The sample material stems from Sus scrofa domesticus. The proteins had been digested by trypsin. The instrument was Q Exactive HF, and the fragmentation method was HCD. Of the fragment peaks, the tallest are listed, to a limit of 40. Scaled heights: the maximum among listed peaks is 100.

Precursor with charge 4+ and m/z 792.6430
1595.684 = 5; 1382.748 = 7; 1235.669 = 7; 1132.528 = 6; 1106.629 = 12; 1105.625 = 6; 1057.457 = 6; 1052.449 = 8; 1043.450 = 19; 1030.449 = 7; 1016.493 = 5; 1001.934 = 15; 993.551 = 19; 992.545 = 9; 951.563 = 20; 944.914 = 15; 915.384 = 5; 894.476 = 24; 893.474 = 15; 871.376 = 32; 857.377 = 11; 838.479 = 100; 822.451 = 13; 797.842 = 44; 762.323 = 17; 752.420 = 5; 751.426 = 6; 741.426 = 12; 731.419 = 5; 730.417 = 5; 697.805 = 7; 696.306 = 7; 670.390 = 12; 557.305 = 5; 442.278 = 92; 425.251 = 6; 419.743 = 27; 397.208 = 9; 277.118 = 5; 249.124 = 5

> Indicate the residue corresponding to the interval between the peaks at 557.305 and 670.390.
A gap of 113.085 fits leucine or isoleucine (L/I), residue mass 113.084.

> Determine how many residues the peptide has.
Peptide length = 29 residues.

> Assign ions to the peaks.
397.208 internal PALD, 419.743 y8 2+, 425.251 y4-NH3, 442.278 y4, 557.305 y5, 670.390 y6, 697.805 b13 2+, 741.426 y7, 762.323 b14 2+, 797.842 b15 2+, 838.479 y8, 871.376 b16 2+, 915.384 b8, 944.914 b17 2+, 951.563 y9, 1001.934 b18 2+, 1043.450 b19-H2O 2+, 1052.449 b19 2+, 1057.457 b10

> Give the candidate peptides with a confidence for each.
GYLEDEHAAAHAEEAFFNTILPALDPAVR [0.99]

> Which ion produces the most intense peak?
m/z 838.479 represents y8, namely the last 8 residues (PALDPAVR), charge 1+.

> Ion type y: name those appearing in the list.
y4, y5, y6, y7, y8 and y9.